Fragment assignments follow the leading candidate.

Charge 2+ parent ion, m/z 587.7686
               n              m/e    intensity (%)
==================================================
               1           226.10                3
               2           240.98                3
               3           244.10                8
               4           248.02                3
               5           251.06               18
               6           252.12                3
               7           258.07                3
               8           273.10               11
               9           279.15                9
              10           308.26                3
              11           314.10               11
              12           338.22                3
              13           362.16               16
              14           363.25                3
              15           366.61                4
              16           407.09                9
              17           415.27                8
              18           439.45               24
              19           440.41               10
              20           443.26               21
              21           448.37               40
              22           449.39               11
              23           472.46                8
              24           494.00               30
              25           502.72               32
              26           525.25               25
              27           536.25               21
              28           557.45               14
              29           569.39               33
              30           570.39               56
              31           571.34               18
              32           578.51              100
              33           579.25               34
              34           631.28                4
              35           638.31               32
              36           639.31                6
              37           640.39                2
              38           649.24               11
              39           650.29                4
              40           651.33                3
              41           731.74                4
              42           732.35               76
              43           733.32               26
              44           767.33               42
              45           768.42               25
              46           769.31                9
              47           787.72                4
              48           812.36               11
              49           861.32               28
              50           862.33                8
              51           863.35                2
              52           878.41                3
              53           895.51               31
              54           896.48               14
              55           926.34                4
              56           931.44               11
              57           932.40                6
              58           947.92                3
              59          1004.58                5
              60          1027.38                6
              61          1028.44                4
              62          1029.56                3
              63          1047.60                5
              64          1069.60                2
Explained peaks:
mz,ion
244.10,y2 +PK
732.35,y6
366.61,y6^2+
861.32,y7 +E
1004.58,y8 +E[Methyl]
502.72,y8^2+
314.10,b3 +GLE[Methyl]
443.26,b4 +E
931.44,b8
226.10,y2-H2O
415.27,a4
578.51,precursor-H2O^2+
733.32,y6 isotope
862.33,y7 isotope
932.40,b8 isotope
Putative peptide: GLE[Methyl]EPEM[Oxidation]DPK (fairly high, 90%)
Molecular formula: C49H79N11O20S
Precursor error: +0.2 ppm
Backbone bonds with an ion: 4 of 9
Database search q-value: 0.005
From protein: Heterogeneous nuclear ribonucleoprotein U-like protein 2 (HNRNPUL2, Q1KMD3)
Residues: 497-506
Taxon: Homo sapiens
Order taken from the database: G1-L2, P5-D8, P9-K10

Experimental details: This sample is of Homo sapiens origin. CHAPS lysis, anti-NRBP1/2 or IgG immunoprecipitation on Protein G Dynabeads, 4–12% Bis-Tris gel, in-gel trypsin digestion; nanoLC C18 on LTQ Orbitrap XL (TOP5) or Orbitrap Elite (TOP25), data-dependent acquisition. The sample: strain: MCF-7; material: cells; extract: immunoprecipitate, in-gel trypsin digest. Proteins were digested with trypsin. Fragment masses are of low resolution, good to about 0.5 m/z.